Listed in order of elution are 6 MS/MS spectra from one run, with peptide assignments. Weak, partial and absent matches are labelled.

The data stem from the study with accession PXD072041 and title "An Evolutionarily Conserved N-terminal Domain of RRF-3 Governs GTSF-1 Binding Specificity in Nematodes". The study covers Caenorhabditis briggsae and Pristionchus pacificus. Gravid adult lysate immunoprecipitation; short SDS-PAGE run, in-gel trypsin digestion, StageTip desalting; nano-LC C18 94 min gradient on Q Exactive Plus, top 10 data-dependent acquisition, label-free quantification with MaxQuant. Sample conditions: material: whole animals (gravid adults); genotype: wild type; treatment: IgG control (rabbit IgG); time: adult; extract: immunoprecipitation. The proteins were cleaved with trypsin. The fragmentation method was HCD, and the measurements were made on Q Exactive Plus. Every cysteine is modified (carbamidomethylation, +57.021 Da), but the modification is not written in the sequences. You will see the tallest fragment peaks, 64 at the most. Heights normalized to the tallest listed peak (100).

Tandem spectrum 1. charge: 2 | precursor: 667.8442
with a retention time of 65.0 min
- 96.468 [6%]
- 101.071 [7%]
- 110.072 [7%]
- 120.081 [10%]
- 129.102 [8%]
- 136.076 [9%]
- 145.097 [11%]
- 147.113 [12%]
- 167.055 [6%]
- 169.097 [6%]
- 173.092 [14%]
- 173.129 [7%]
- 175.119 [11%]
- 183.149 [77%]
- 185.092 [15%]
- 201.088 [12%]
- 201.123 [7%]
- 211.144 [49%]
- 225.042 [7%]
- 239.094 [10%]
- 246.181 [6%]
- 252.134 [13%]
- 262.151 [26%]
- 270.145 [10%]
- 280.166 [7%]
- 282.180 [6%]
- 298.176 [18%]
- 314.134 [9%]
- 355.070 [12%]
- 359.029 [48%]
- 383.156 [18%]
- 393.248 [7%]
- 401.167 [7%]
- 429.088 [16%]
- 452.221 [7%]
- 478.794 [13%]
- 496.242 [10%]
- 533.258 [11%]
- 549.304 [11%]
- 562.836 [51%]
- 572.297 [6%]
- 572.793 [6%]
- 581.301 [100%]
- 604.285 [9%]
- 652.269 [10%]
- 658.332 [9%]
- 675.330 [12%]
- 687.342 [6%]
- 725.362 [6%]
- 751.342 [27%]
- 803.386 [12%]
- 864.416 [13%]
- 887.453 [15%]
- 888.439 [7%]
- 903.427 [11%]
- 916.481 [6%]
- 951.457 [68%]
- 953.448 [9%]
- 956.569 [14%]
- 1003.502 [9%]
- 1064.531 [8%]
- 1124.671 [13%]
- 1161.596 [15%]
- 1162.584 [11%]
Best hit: ATPISIVM(+15.99)QDSR picked at isotope +1 (99%)
Source protein: Eftu-2 (WBGene00278458, A0A2A6BWD8)
Annotated peaks: 101.07 -> Q immonium; 145.10 -> a2; 173.09 -> b2; 175.12 -> y1; 252.13 -> b3-H2O; 262.15 -> y2; 270.15 -> b3; 280.17 -> internal PIS-H2O; 298.18 -> internal PIS; 549.30 -> y10-CH4SO²⁺; 572.30 -> y10-H2O²⁺; 572.79 -> y10-NH3²⁺; 581.30 -> y10²⁺; 652.27 -> y5; 658.33 -> parent-H2O²⁺; 687.34 -> y6-CH4SO; 751.34 -> y6; 887.45 -> y8-CH4SO; 951.46 -> y8; 1161.60 -> y10

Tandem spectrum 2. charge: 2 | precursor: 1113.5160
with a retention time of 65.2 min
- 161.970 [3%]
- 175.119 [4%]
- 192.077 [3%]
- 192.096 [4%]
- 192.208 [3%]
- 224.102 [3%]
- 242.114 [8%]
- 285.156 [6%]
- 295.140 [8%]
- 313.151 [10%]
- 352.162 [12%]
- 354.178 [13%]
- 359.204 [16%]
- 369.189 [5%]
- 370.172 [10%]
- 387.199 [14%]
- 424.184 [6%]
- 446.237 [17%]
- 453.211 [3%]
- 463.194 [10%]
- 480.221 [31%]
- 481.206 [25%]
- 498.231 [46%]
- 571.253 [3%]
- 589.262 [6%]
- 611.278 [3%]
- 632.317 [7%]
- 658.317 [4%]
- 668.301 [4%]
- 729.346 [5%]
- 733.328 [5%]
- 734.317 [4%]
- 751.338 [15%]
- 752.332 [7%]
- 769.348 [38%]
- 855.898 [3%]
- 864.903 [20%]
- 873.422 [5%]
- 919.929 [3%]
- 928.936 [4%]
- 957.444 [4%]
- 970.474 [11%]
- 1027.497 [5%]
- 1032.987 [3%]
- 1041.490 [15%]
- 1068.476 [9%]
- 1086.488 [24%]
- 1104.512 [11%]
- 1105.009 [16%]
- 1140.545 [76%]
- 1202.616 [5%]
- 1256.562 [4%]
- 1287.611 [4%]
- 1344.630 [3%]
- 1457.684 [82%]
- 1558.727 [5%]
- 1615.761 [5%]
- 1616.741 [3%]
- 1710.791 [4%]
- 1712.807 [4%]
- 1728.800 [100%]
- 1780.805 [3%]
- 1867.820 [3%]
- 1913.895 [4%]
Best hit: SGPAGQP(+15.99)GTP(+15.99)GFP(+15.99)GPP(+15.99)GAWSPSR (75%)
Annotated peaks: 175.12 -> y1; 224.10 -> b3-H2O; 242.11 -> b3; 285.16 -> a4; 295.14 -> b4-H2O; 313.15 -> b4; 352.16 -> b5-H2O; 354.18 -> internal PAGQ; 359.20 -> y3; 370.17 -> b5; 446.24 -> y4; 480.22 -> b6-H2O; 481.21 -> b6-NH3; 498.23 -> b6; 589.26 -> internal P(+15.99)GTP(+15.99)GF; 611.28 -> b7; 632.32 -> y5; 668.30 -> b8; 729.35 -> y14²⁺; 751.34 -> b9-H2O; 769.35 -> b9; 855.90 -> y17-H2O²⁺; 864.90 -> y17²⁺; 873.42 -> y8; 919.93 -> y18-H2O²⁺; 928.94 -> y18²⁺; 957.44 -> y19²⁺; 970.47 -> y9; 1027.50 -> y10; 1041.49 -> y21²⁺; 1068.48 -> b12-H2O; 1086.49 -> b12; 1104.51 -> parent-H2O²⁺; 1105.01 -> parent-NH3²⁺; 1140.55 -> y11; 1256.56 -> b14; 1287.61 -> y12; 1344.63 -> y13; 1457.68 -> y14; 1558.73 -> y15; 1615.76 -> y16; 1710.79 -> y17-H2O; 1728.80 -> y17; 1780.81 -> b19; 1867.82 -> b20; 1913.90 -> y19

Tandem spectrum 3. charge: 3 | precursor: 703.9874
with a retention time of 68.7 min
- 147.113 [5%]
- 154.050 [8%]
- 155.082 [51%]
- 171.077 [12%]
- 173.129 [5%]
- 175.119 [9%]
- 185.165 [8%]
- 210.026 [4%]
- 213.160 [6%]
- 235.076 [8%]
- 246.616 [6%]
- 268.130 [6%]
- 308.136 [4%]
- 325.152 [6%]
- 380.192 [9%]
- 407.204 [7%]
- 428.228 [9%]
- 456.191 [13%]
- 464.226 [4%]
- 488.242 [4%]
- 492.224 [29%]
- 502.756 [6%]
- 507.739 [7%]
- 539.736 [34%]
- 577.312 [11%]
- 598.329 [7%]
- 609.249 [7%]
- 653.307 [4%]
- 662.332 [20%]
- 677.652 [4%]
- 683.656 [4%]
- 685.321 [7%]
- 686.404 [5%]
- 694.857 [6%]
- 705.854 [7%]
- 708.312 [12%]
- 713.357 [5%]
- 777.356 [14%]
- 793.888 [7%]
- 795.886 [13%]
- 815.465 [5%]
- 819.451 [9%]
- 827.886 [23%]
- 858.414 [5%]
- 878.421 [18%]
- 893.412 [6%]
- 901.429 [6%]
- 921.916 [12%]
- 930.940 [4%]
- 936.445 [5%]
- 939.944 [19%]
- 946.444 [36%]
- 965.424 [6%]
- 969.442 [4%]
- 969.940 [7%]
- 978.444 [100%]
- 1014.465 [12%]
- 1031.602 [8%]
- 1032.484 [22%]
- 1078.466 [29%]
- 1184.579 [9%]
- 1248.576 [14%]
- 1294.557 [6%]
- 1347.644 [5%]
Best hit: GPP(+15.99)GMP(+15.99)GHVGLP(+15.99)GMDGLP(+15.99)GM(+15.99)R (75%)
Annotated peaks: 155.08 -> b2; 171.08 -> internal P(+15.99)G; 175.12 -> y1; 246.62 -> y4²⁺; 268.13 -> b3; 308.14 -> internal P(+15.99)GH; 325.15 -> b4; 407.20 -> internal P(+15.99)GHV; 428.23 -> y4-CH4SO; 456.19 -> b5; 464.23 -> internal P(+15.99)GHVG; 492.22 -> y4; 507.74 -> y10-CH4SO²⁺; 539.74 -> y10²⁺; 577.31 -> internal P(+15.99)GHVGL; 598.33 -> y6-CH4SO; 609.25 -> internal P(+15.99)GMP(+15.99)GH; 662.33 -> y6; 713.36 -> y7-CH4SO; 777.36 -> y7; 795.89 -> y16-CH4SO²⁺; 827.89 -> y16²⁺; 893.41 -> y17²⁺; 921.92 -> y18²⁺; 946.44 -> y19-CH4SO²⁺; 965.42 -> y9; 969.44 -> y19-H2O²⁺; 969.94 -> y19-NH3²⁺; 978.44 -> y19²⁺; 1014.47 -> y10-CH4SO; 1032.48 -> b11; 1078.47 -> y10; 1184.58 -> y12-CH4SO; 1248.58 -> y12; 1347.64 -> y13

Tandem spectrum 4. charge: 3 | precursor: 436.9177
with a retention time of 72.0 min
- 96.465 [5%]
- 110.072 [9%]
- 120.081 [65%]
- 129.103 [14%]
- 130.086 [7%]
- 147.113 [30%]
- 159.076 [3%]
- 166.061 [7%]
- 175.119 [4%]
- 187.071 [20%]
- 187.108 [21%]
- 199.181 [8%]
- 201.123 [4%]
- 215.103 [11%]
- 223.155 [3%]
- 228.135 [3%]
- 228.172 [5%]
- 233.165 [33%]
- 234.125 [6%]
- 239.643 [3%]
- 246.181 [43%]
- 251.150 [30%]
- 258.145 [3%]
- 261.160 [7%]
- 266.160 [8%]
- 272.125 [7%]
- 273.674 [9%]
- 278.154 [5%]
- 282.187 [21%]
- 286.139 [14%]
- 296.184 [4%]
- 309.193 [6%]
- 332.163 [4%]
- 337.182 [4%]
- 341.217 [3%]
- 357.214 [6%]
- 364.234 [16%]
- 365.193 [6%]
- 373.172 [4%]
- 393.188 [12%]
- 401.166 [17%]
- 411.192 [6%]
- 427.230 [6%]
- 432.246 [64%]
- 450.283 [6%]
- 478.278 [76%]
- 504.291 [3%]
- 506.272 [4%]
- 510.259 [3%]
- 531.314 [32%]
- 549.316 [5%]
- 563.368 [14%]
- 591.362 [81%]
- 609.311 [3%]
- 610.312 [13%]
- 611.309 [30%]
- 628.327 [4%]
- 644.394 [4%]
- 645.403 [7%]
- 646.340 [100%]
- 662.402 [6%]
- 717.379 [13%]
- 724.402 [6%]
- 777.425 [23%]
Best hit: IHLNLADVGEVK picked at isotope +1 (99%)
Annotated peaks: 110.07 -> H immonium; 129.10 -> y1-H2O; 130.09 -> y1-NH3; 147.11 -> y1; 159.08 -> internal AD-CO; 187.07 -> internal AD; 187.11 -> internal DV-CO; 215.10 -> internal DV; 223.16 -> a2; 228.14 -> internal LN; 228.17 -> y2-H2O; 239.64 -> b4²⁺; 246.18 -> y2; 251.15 -> b2; 266.16 -> y5²⁺; 272.13 -> internal DVG; 286.14 -> internal ADV; 296.18 -> b5²⁺; 341.22 -> internal LNL; 357.21 -> y3-H2O; 364.23 -> b3; 365.19 -> internal HLN; 401.17 -> internal DVGE; 432.25 -> y4; 450.28 -> a4; 478.28 -> b4; 531.31 -> y5; 563.37 -> a5; 591.36 -> b5; 628.33 -> y6-H2O; 644.39 -> b6-H2O; 645.40 -> b6-H2O 13C; 646.34 -> y6; 662.40 -> b6; 717.38 -> y7; 777.43 -> b7

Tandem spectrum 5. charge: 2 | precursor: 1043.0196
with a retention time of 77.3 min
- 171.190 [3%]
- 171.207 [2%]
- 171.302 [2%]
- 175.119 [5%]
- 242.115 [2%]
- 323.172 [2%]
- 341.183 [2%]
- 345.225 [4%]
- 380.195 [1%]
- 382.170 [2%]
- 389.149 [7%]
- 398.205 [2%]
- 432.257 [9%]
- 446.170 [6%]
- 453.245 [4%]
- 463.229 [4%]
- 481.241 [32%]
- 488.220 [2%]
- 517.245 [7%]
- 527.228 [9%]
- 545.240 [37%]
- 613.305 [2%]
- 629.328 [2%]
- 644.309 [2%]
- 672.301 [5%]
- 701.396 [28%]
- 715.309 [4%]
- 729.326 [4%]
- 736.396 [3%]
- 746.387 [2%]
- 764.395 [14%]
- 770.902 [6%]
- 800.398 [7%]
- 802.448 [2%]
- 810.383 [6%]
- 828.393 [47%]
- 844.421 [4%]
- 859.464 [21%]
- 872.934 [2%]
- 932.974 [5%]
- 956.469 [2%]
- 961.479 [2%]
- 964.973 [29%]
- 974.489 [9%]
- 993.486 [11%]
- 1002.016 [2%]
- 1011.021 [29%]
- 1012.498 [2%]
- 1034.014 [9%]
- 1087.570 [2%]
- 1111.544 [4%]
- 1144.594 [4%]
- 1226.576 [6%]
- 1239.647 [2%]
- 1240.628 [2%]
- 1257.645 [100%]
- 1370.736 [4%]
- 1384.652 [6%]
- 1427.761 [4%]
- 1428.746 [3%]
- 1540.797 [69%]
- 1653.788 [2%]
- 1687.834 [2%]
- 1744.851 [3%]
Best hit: VGPSGM(+15.99)P(+15.99)GLP(+15.99)GLDGTP(+15.99)GVSGLR (75%)
Annotated peaks: 175.12 -> y1; 242.12 -> internal GPS; 323.17 -> b4-H2O; 341.18 -> b4; 345.23 -> y3; 380.20 -> b5-H2O; 389.15 -> internal PSGM(+15.99); 398.21 -> b5; 432.26 -> y4; 481.24 -> b6-CH4SO; 517.25 -> a6; 527.23 -> b6-H2O; 545.24 -> b6; 629.33 -> y13²⁺; 701.40 -> y7; 715.31 -> b8; 764.40 -> b9-CH4SO; 770.90 -> y16²⁺; 800.40 -> a9; 802.45 -> y8; 810.38 -> b9-H2O; 828.39 -> b9; 844.42 -> y17²⁺; 859.46 -> y9; 872.93 -> y18²⁺; 932.97 -> y20-CH4SO²⁺; 964.97 -> y20²⁺; 974.49 -> y10; 993.49 -> y21²⁺; 1011.02 -> parent-CH4SO²⁺; 1034.01 -> parent-H2O²⁺; 1087.57 -> y11; 1111.54 -> b12; 1144.59 -> y12; 1226.58 -> b13; 1239.65 -> y13-H2O; 1240.63 -> y13-NH3; 1257.65 -> y13; 1370.74 -> y14; 1384.65 -> b15; 1427.76 -> y15; 1540.80 -> y16; 1653.79 -> b18; 1687.83 -> y17; 1744.85 -> y18

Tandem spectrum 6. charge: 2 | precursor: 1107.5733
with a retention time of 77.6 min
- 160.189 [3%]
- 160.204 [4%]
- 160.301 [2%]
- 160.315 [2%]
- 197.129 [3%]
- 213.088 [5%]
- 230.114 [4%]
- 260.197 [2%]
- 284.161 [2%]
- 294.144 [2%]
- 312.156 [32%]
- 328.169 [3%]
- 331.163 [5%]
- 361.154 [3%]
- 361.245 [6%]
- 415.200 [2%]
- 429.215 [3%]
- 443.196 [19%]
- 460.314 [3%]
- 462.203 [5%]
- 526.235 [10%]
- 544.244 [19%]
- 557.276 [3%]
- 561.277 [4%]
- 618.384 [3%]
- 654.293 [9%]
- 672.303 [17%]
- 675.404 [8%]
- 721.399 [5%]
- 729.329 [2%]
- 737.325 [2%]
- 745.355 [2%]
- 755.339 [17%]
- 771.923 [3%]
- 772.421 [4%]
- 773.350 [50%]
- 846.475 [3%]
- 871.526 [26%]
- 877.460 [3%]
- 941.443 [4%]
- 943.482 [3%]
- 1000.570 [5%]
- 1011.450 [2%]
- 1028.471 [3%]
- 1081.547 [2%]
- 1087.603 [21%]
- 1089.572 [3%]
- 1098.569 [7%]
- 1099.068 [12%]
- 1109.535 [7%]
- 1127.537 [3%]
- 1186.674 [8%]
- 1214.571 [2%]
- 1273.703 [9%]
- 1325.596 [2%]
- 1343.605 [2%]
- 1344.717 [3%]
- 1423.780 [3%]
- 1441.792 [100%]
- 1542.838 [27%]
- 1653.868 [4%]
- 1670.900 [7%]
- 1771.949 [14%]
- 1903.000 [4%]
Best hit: D(-18.01)VVM(+15.99)TQTPASVSEPVGGTVTIK (85%)
Precursor error: +3.2 ppm
Annotated peaks: 197.13 -> internal PV; 230.11 -> internal TQ; 260.20 -> y2; 331.16 -> internal TQT; 361.25 -> y3; 415.20 -> a4; 443.20 -> b4; 460.31 -> y4; 526.24 -> b5-H2O; 544.24 -> b5; 618.38 -> y6; 654.29 -> b6-H2O; 672.30 -> b6; 675.40 -> y7; 721.40 -> y15²⁺; 745.36 -> a7; 755.34 -> b7-H2O; 771.92 -> y16²⁺; 772.42 -> y16²⁺ 13C; 773.35 -> b7; 871.53 -> y9; 941.44 -> b9; 1000.57 -> y10; 1011.45 -> b10-NH3; 1028.47 -> b10; 1087.60 -> y11; 1098.57 -> parent-H2O²⁺; 1099.07 -> parent-NH3²⁺; 1109.54 -> b11-H2O; 1127.54 -> b11; 1186.67 -> y12; 1214.57 -> b12; 1273.70 -> y13; 1325.60 -> b13-H2O; 1343.61 -> b13; 1423.78 -> y15-H2O; 1441.79 -> y15; 1542.84 -> y16; 1653.87 -> y17-NH3; 1670.90 -> y17; 1771.95 -> y18